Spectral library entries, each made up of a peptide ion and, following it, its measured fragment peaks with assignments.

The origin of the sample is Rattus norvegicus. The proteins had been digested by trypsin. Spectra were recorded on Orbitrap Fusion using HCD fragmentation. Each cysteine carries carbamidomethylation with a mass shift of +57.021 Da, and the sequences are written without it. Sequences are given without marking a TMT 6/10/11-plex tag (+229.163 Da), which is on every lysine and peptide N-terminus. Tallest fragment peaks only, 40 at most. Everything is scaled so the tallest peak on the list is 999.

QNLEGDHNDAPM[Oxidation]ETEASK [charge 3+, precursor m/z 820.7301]
* 133.043 : 124
* 158.092 : 345
* 161.038 : 147
* 171.076 : 98
* 175.119 : 527
* 181.598 : 460
* 229.100 : 999
* 230.170 : 892 [cleaved tag]
* 234.091 : 119
* 244.075 : 118
* 245.095 : 110
* 257.095 : 420
* 259.140 : 330
* 262.085 : 97
* 272.070 : 105
* 276.167 : 185
* 330.234 : 100 [a1]
* 358.229 : 189 [b1]
* 376.277 : 198 [y1]
* 385.154 : 421
* 388.240 : 116
* 389.242 : 120
* 419.171 : 206
* 420.174 : 215
* 454.176 : 137
* 455.179 : 199
* 463.308 : 121 [y2]
* 472.272 : 187 [b2]
* 534.347 : 173 [y3]
* 556.224 : 94
* 585.358 : 108 [b3]
* 618.279 : 120 [b9-NH3^2]
* 626.790 : 118 [b9^2]
* 714.399 : 134 [b4]
* 730.337 : 188
* 733.382 : 106
* 777.321 : 165
* 779.323 : 106
* 803.332 : 118
* 886.447 : 425 [b6]
Reliability: almost certain

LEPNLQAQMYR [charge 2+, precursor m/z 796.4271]
* 136.076 : 129 [Y immonium]
* 158.092 : 81 [y1-NH3]
* 167.082 : 51
* 175.119 : 210 [y1]
* 186.153 : 56
* 188.160 : 98
* 200.103 : 72
* 200.139 : 52
* 206.092 : 72
* 212.103 : 307
* 230.170 : 999 [cleaved tag]
* 230.176 : 59
* 242.150 : 62
* 248.181 : 75
* 267.116 : 68
* 311.135 : 56
* 315.259 : 270 [a1]
* 321.156 : 109 [y2-NH3]
* 323.135 : 183
* 325.187 : 184 [int PNL]
* 328.162 : 56 [int QAQ]
* 342.214 : 66
* 343.254 : 328 [b1]
* 408.224 : 71
* 436.219 : 101
* 444.302 : 180 [a2]
* 453.245 : 100 [int PNLQ]
* 472.297 : 372 [b2]
* 524.283 : 62 [int PNLQA]
* 558.855 : 57
* 668.318 : 57 [y5]
* 683.393 : 278 [b4]
* 768.482 : 60
* 924.535 : 59 [b6]
* 925.538 : 81
* 1120.555 : 151 [y9]
* 1121.558 : 357
* 1250.601 : 73
* 1434.719 : 110
* 1437.731 : 75
Reliability: almost certain

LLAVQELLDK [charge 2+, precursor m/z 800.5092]
* 120.081 : 145
* 136.076 : 56
* 173.149 : 53
* 176.159 : 39
* 183.149 : 43
* 186.153 : 56
* 188.160 : 82
* 226.118 : 48
* 230.170 : 999 [cleaved tag]
* 230.176 : 52
* 248.181 : 123
* 315.259 : 226 [a1]
* 343.254 : 435 [b1]
* 365.239 : 62
* 376.276 : 529 [y1]
* 428.343 : 59 [a2]
* 456.338 : 357 [b2]
* 491.303 : 120 [y2]
* 499.382 : 50 [a3]
* 527.375 : 435 [b3]
* 559.329 : 69
* 576.356 : 83
* 584.397 : 66
* 598.448 : 41 [a4]
* 604.387 : 112 [y3]
* 626.444 : 170 [b4]
* 717.470 : 102 [y4]
* 749.402 : 58
* 754.504 : 82 [b5]
* 843.487 : 47
* 846.511 : 49 [y5]
* 883.544 : 135 [b6]
* 957.544 : 55 [y6-NH3]
* 974.569 : 76 [y6]
* 996.628 : 76 [b7]
* 1073.638 : 57 [y7]
* 1144.676 : 66 [y8]
* 1257.759 : 52 [y9]
* 1442.878 : 39
* 1445.882 : 40
Reliability: almost certain

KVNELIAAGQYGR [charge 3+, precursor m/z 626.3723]
* 136.076 : 150 [Y immonium]
* 158.092 : 119 [y1-NH3]
* 175.119 : 206 [y1]
* 230.170 : 664 [cleaved tag]
* 247.197 : 82
* 248.181 : 206
* 280.220 : 267
* 294.218 : 173 [b1^2]
* 301.207 : 61
* 329.754 : 164
* 343.752 : 84 [b2^2]
* 365.239 : 62
* 376.276 : 95
* 378.178 : 113 [y3-NH3]
* 386.777 : 122
* 400.774 : 299 [b3^2]
* 415.761 : 187
* 433.310 : 69
* 451.298 : 804
* 465.295 : 999 [b4^2]
* 507.839 : 280
* 521.229 : 99
* 521.837 : 658 [b5^2]
* 578.379 : 308 [b6^2]
* 580.284 : 139 [y5]
* 587.428 : 69 [b1]
* 594.373 : 329
* 613.898 : 281 [b7^2]
* 649.416 : 82 [b8^2]
* 651.321 : 194 [y6]
* 722.358 : 395 [y7]
* 835.442 : 239 [y8]
* 859.991 : 84
* 860.491 : 130
* 901.588 : 73 [a4]
* 929.583 : 91 [b4]
* 948.526 : 180 [y9]
* 1042.666 : 70 [b5]
* 1191.610 : 79 [y11]
* 1290.679 : 122 [y12]
Reliability: almost certain

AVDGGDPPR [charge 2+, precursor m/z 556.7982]
* 138.055 : 19
* 158.092 : 67 [y1-NH3]
* 175.119 : 484 [y1]
* 195.112 : 18 [int PP]
* 212.139 : 60
* 230.170 : 215 [cleaved tag]
* 248.180 : 122
* 254.161 : 19 [y2-H2O]
* 255.145 : 79 [y2-NH3]
* 259.140 : 32
* 272.171 : 90 [y2]
* 273.212 : 57 [a1]
* 301.207 : 126 [b1]
* 309.192 : 33
* 331.218 : 19
* 333.203 : 19
* 347.102 : 25
* 351.214 : 101 [y3-H2O]
* 352.198 : 109 [y3-NH3]
* 359.213 : 29
* 369.224 : 999 [y3]
* 372.281 : 41 [a2]
* 376.276 : 34
* 400.276 : 81 [b2]
* 407.207 : 115
* 515.302 : 223 [b3]
* 519.244 : 21
* 572.324 : 30 [b4]
* 591.282 : 20
* 598.294 : 20 [y6]
* 629.345 : 52 [b5]
* 672.387 : 115
* 705.307 : 125
* 706.310 : 183
* 744.372 : 567 [b6]
* 754.301 : 26
* 837.351 : 36
* 954.382 : 81
* 955.381 : 85
* 958.389 : 45
Reliability: almost certain